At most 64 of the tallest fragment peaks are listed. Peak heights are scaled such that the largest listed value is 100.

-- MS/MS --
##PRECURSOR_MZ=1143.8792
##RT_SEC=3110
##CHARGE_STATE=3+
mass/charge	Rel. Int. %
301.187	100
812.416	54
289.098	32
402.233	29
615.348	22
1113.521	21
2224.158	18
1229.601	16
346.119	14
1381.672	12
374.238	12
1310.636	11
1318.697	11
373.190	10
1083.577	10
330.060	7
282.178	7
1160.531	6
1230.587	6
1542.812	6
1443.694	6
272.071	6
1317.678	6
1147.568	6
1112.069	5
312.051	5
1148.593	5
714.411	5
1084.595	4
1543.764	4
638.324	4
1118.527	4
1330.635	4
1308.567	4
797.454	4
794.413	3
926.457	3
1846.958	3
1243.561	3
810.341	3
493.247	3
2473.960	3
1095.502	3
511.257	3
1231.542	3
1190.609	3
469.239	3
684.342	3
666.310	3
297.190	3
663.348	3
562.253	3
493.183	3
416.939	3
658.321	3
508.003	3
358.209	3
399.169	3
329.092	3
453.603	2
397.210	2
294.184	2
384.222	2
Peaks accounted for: y3 +PGK (301.187) | y4 +T (402.233) | y7 +GGV (615.348) | y8 +V (714.411) | y12 (1147.568) | y13 +Y (1310.636) | y14 +A (1381.672) | b3 +VIC(cam) (373.190) | y4-18 (384.222) | y9-64 (797.454) | y12-64 (1083.577) | y14-64 (1317.678) | internal C(cam)QG (346.119) | internal C(cam)QGF (493.183)
Leading candidate: VIC(cam)QGFTGSQGTFHSEQAIAYGTQM(ox)VGGVTPGK
ID confidence: fairly high, 90%
Alternatives: none close
Modifications: carbamidomethylation on C3 and oxidation on M25 | Calculated monoisotopic mass: 3428.6129 Da | Precursor error: +0.8 ppm | Explained intensity: 42% | Backbone bonds with an ion: 8 of 32 | Residues the ladder does not order: V1-C3, Q4-I19, G22-M25, G27-V29, P31-K33

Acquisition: The proteins were cleaved with trypsin.